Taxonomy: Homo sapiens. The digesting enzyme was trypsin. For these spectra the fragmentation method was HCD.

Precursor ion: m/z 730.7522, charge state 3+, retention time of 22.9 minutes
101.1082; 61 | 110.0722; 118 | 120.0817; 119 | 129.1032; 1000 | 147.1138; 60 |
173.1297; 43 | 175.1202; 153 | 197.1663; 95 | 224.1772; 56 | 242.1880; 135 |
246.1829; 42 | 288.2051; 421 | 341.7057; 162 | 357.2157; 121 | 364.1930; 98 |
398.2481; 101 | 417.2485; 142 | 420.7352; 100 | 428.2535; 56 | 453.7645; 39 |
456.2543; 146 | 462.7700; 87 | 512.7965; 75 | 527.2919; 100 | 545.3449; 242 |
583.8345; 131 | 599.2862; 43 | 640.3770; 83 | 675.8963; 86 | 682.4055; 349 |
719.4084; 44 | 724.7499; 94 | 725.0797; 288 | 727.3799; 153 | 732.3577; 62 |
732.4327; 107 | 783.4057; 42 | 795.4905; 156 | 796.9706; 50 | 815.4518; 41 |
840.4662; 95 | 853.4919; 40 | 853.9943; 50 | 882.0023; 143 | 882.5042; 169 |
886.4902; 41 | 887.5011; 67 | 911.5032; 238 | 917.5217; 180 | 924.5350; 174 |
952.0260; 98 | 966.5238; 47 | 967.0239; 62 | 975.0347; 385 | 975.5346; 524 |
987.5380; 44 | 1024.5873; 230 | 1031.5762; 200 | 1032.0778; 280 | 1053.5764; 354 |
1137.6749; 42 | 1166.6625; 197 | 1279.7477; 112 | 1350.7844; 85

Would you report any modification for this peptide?
Nope.

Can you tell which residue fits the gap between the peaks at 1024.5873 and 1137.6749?
It works out to 113.0876, which fits leucine or isoleucine (L/I) (residue mass 113.0841).

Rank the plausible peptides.
1) KLDAGNQLALIEELHKEIR	very high, 99%

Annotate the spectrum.
101.1082 (a1), 110.0722 (immonium H), 175.1202 (y1), 224.1772 (b2-H2O), 242.1880 (b2), 288.2051 (y2), 341.7057 (y5++), 357.2157 (b3), 364.1930 (b7++), 398.2481 (y6++), 417.2485 (y3), 420.7352 (b8++), 428.2535 (b4), 453.7645 (y7-H2O++), 456.2543 (b9++), 462.7700 (y7++), 512.7965 (b10++), 527.2919 (y8++), 545.3449 (y4), 583.8345 (y9++), 640.3770 (y10++), 675.8963 (y11++), 682.4055 (y5), 724.7499 (prec-H2O+++), 725.0797 (prec-NH3+++), 727.3799 (b7), 732.4327 (y12++), 795.4905 (y6), 840.4662 (b8), 853.4919 (y14++), 853.9943 (y14++ isotope), 882.0023 (y15++), 882.5042 (y15++ isotope), 887.5011 (b16++), 911.5032 (b9), 917.5217 (y16++), 924.5350 (y7), 952.0260 (b17++), 966.5238 (y17-NH3++), 967.0239 (y17-NH3++ isotope), 975.0347 (y17++), 975.5346 (y17++ isotope), 1024.5873 (b10), 1031.5762 (y18++), 1032.0778 (y18++ isotope), 1053.5764 (y8), 1137.6749 (b11), 1166.6625 (y9), 1279.7477 (y10), 1350.7844 (y11)